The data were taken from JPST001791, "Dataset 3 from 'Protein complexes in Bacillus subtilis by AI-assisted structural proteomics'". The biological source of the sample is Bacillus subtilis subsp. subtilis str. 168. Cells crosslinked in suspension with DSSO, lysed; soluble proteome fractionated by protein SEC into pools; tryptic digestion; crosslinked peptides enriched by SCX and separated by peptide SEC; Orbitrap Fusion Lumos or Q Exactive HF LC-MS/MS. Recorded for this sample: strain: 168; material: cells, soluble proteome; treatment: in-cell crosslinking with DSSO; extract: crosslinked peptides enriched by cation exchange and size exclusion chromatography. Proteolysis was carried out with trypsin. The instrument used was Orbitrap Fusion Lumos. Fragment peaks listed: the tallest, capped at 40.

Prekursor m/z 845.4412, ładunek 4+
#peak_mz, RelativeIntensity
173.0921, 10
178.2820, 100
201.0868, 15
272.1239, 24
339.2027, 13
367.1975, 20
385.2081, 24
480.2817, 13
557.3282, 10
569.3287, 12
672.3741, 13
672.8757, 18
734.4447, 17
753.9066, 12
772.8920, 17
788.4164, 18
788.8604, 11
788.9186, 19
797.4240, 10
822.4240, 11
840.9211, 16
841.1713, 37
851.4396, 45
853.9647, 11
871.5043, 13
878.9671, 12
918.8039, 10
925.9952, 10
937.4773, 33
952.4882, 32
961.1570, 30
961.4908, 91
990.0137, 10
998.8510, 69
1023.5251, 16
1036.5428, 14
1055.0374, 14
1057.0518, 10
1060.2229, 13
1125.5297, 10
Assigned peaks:
ion	m/z
y6	734.4447
y7 +H	871.5043
y13^2	772.8920
y14^2 +V	822.4240
y15^2 +I	878.9671
y19^2	1057.0518
y25^3	937.4773
y26^3 +A	961.1570
y27^3 +L	998.8510
y28^3 +I	1036.5428
y29^3 +A	1060.2229
b2 +EA	201.0868
b3 +A	272.1239
b4 +I	385.2081
b6 +LA	569.3287
b4-18	367.1975
b5-18	480.2817
b22-17^2	1125.5297
a2	173.0921
y26^3+i	961.4908
Peptide call: EAAILAGFEHVQGEAVIVMDADLQHPTYLLK
ID confidence: 90%
PTMs: none | Chemical formula: C153H240N38O46S | Calculated monoisotopic mass: 3377.7330 Da | Error: +0.8 ppm | Explained intensity: 52% | Cleavages seen: 11 of 30 | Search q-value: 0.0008 | Species: Bacillus subtilis